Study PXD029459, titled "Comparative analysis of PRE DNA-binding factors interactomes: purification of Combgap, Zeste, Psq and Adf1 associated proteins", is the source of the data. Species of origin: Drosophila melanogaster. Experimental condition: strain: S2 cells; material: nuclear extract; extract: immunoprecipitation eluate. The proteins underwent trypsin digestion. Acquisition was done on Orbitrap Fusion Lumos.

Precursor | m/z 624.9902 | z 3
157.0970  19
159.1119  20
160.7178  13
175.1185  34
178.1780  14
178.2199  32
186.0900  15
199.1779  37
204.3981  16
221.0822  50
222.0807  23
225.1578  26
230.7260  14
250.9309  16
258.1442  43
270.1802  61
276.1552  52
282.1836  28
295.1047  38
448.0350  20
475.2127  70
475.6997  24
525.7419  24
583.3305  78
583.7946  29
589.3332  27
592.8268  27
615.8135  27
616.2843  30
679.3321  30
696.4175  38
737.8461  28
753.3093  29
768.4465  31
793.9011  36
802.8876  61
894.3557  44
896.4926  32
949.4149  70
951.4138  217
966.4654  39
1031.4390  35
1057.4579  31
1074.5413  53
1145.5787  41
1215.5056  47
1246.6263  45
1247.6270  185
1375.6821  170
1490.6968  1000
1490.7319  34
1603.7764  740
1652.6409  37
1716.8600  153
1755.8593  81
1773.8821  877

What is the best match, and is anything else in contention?
VGLIDETANNKEEAIEK [high, 99%]

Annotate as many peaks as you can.
1490.70 → y13
1773.88 → y16
1603.78 → y14
1716.86 → y15
1755.86 → y16-H2O
270.18 → b3
1074.54 → y9
276.16 → y2
1246.63 → y11
258.14 → y2-H2O
1145.58 → y10
679.33 → y12-H2O++
157.10 → b2